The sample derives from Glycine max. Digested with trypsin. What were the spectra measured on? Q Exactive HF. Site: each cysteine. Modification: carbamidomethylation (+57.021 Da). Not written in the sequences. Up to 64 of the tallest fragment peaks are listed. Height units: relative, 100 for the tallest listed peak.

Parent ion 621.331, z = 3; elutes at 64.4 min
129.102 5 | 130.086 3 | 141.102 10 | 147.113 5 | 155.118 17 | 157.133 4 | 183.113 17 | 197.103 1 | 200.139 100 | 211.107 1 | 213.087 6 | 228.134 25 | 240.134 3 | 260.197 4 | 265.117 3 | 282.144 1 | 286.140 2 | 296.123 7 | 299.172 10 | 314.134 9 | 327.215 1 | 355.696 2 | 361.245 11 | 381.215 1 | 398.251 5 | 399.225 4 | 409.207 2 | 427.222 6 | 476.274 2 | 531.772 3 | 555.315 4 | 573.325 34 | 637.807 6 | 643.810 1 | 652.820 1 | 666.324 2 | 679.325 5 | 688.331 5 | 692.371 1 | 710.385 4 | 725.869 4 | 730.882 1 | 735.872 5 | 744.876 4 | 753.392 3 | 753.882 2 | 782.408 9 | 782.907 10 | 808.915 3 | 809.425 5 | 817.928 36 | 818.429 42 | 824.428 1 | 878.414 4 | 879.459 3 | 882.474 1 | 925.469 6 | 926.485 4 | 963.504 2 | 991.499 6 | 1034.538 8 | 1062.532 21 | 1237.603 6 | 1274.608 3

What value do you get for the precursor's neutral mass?
1860.971 Da, obtained as 3 × (m/z − 1.00728).

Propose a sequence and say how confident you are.
NIAIGRPEEATHPDTLK, confident

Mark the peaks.
m/z 129.10: y1-H2O
m/z 130.09: y1-NH3
m/z 147.11: y1
m/z 200.14: a2
m/z 211.11: b2-NH3
m/z 213.09: internal PD
m/z 228.13: b2
m/z 260.20: y2
m/z 282.14: b3-NH3
m/z 296.12: internal PDT-H2O
m/z 299.17: b3
m/z 314.13: internal PDT
m/z 327.22: internal IGR
m/z 355.70: y6^2
m/z 361.25: y3
m/z 398.25: internal AIGR
m/z 427.22: internal PDTL
m/z 476.27: y4
m/z 555.32: y5-H2O
m/z 573.33: y5
m/z 692.37: y6-H2O
m/z 710.39: y6
m/z 725.87: y13^2
m/z 782.41: y14^2
m/z 782.91: y14^2+i
m/z 817.93: y15^2
m/z 818.43: y15^2+i
m/z 882.47: y8
m/z 1237.60: y11

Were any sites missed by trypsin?
None.

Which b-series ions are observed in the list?
b2 and b3.

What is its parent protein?
Tonoplast intrinsic protein (SPCP1, A0A0R4J307), residues 5 to 21; it is shared, with other genes numbering 2.